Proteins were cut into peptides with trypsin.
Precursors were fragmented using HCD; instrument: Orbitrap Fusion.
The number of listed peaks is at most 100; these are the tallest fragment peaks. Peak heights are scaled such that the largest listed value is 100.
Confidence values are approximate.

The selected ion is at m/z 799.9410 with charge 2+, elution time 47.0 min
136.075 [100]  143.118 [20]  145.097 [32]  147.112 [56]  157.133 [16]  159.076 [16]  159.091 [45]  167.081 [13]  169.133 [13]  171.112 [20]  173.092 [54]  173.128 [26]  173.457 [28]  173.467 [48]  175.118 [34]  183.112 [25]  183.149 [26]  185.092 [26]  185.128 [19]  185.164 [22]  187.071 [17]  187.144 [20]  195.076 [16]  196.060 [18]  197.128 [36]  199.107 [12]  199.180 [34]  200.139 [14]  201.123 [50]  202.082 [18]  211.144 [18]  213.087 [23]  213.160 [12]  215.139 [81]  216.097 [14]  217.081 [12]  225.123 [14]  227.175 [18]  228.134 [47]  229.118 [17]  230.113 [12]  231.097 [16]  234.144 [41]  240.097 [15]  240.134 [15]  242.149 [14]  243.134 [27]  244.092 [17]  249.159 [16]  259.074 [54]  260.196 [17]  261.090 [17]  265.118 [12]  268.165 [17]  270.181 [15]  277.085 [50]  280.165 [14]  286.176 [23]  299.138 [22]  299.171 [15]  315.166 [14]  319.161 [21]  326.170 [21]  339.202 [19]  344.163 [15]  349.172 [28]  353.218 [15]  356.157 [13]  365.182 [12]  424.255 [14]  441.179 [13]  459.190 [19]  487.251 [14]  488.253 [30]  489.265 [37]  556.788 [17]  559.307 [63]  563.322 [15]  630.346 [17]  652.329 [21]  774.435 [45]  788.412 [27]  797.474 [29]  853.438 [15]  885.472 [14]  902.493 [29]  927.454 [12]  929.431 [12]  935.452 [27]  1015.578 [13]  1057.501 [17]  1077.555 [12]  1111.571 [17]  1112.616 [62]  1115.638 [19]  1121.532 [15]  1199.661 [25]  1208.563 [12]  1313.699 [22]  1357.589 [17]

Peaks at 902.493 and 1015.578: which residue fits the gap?
It works out to 113.085, which fits leucine or isoleucine (L/I) (residue mass 113.084).

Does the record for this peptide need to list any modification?
No, none.

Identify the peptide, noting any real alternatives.
TAINSPIQGSAADIIK
Chance of being right: 0.99

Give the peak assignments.
147.112 = y1; 260.196 = y2; 774.435 = y8; 902.493 = y9; 1015.578 = y10; 1199.661 = y12; 1313.699 = y13; 173.092 = b2; 286.176 = b3; 487.251 = b5; 1111.571 = b12; 885.472 = y9-17; 268.165 = b3-18; 145.097 = a2
Further peaks fit a co-eluting peptide: EM[Oxidation]ISWM[Oxidation]GTAPIDSK [z=2] - 234.144 = y2; 277.085 = b2; 349.172 = y3; 559.307 = y5; 630.346 = y6; 788.412 = y8; 935.452 = y9; 1121.532 = y10; 1208.563 = y11